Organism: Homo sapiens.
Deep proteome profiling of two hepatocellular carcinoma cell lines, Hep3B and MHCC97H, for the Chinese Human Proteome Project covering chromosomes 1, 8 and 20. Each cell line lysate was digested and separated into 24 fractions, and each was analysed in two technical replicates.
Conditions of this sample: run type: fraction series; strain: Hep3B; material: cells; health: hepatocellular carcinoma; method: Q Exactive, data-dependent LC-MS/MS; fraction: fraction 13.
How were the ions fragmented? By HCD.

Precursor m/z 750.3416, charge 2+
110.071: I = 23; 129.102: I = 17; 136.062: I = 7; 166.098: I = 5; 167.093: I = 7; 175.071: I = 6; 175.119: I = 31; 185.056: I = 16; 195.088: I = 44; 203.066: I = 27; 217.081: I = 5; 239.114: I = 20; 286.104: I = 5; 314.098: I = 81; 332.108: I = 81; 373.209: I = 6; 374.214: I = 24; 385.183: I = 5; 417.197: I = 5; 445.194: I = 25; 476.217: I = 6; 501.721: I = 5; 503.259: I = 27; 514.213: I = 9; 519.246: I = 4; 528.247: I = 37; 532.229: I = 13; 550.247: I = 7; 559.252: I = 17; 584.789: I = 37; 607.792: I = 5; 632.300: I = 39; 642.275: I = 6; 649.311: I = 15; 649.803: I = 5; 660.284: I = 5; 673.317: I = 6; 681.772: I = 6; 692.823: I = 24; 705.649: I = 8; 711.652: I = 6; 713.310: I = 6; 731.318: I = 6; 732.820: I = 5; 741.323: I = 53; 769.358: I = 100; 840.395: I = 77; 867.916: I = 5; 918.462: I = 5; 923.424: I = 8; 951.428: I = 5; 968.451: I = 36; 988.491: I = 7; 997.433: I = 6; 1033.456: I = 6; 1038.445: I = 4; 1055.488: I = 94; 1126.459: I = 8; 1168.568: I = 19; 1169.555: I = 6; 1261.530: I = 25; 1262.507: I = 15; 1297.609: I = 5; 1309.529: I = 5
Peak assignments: 175.119 y1 +R, 374.214 y3 +AQ, 503.259 y4 +E, 632.300 y5 +E, 769.358 y6 +H, 385.183 y6(2+), 840.395 y7 +A, 968.451 y8 +Q, 1055.488 y9 +S, 528.247 y9(2+), 1168.568 y10 +L, 584.789 y10(2+), 1297.609 y11 +E, 649.311 y11(2+), 692.823 y12(2+) +S, 203.066 b2 +DS, 332.108 b3 +E, 445.194 b4 +L, 532.229 b5 +S, 660.284 b6 +Q, 731.318 b7 +A, 997.433 b9 +HE, 1126.459 b10 +E, 951.428 y8-17, 476.217 y8-17(2+), 519.246 y9-18(2+), 185.056 b2-18, 314.098 b3-18, 514.213 b5-18, 642.275 b6-18, 713.310 b7-18, 175.071 a2, 417.197 a4, 217.081 int. SE, 110.071 H immonium
Hits:
1) DSELSQAHEEAQR | 0.99
Molecular formula: C59H94N20O26; Monoisotopic mass: 1498.6648 Da; Explained intensity: 74%; Bond coverage: 11 of 12; Protein match: Unconventional myosin-XVIIIa (MYO18A, Q92614); Protein positions: 1464-1476; Protein's organism: Homo sapiens; Order not fixed by the main ion series: A11-Q12